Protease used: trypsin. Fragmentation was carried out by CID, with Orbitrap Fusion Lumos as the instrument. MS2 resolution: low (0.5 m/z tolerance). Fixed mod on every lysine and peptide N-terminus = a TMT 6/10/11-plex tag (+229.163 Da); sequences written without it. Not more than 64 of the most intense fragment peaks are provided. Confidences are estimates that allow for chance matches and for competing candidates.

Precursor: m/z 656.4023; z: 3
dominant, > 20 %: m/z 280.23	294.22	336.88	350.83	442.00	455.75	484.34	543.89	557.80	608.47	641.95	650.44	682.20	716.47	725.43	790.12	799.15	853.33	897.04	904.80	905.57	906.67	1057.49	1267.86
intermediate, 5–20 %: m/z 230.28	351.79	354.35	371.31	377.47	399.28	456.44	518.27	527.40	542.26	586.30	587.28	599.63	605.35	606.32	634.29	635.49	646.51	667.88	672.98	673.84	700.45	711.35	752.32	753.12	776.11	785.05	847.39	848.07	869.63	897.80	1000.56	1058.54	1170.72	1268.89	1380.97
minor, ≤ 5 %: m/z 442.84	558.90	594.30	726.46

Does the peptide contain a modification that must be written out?
None.

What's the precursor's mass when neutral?
Applying (m/z − 1.00728) × 3 yields 1966.185 Da.

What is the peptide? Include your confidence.
KLPLGFTFSFPVR - very high, 99%

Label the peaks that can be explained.
  371.31 y3
  518.27 y4
  605.35 y5
  752.32 y6
  853.33 y7
  1000.56 y8
  1057.49 y9
  1170.72 y10
  586.30 y10(2+)
  634.29 y11(2+)
  294.22 b1(2+)
  700.45 b2
  350.83 b2(2+)
  399.28 b3(2+)
  455.75 b4(2+)
  484.34 b5(2+)
  557.80 b6(2+)
  608.47 b7(2+)
  725.43 b9(2+)
  799.15 b10(2+)
  847.39 b11(2+)
  897.04 b12(2+)
  672.98 b8-H2O(2+)
  716.47 b9-H2O(2+)
  790.12 b10-H2O(2+)
  587.28 b1 or y5-H2O
  650.44 prec-H2O(3+)
  606.32 y5 13C
  753.12 y6 13C
  1058.54 y9 13C